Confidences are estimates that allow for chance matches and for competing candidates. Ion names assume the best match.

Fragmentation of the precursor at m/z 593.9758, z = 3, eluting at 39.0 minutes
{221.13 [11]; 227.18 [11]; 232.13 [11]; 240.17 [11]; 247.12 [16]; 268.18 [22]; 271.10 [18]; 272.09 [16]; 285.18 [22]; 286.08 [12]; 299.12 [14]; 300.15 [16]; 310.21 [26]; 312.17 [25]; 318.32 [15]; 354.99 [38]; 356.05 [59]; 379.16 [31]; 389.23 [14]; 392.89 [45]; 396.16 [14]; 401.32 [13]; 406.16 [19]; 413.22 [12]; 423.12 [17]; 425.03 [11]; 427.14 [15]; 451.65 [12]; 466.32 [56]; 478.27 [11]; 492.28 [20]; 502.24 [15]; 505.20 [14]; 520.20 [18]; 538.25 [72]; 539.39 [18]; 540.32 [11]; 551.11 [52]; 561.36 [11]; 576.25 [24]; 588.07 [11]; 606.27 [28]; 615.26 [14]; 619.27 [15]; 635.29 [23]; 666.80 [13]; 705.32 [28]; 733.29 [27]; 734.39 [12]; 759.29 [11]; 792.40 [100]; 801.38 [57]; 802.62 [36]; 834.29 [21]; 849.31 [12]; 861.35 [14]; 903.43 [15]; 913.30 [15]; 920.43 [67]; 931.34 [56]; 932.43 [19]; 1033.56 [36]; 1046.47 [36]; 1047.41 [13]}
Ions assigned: 406.16 y4; 505.20 y5; 619.27 y6; 733.29 y7; 834.29 y8; 931.34 y9; 466.32 y9^2+; 1046.47 y10; 792.40 y15^2+; 538.25 b5; 635.29 b6; 849.31 b8; 520.20 b5-H2O; 310.21 b3 or y6^2+; 588.07 precursor-H2O^3+; 539.39 b5 isotope; 932.43 y9 isotope
Assignment: PVILDPVDPTNNVSGDK
Confidence: confident, 99%
Not ruled out: none found
Elemental formula: C77H126N20O28
Theoretical neutral mass: 1778.9050 Da
Precursor error: +0.3 ppm
Share of listed intensity explained: 35%
Backbone bonds with an ion: 10 of 16
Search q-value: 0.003
Measured neutral mass: 1778.906 Da
Residues whose order the peaks leave open: P1-V2, I3-D5, S14-K17

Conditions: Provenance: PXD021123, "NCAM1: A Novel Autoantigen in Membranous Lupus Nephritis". Taxon: Homo sapiens. Proteins were proteolysed with trypsin. Which instrument and fragmentation? Orbitrap Fusion Lumos and HCD. Low-resolution MS/MS; allow 0.5 m/z on fragment masses.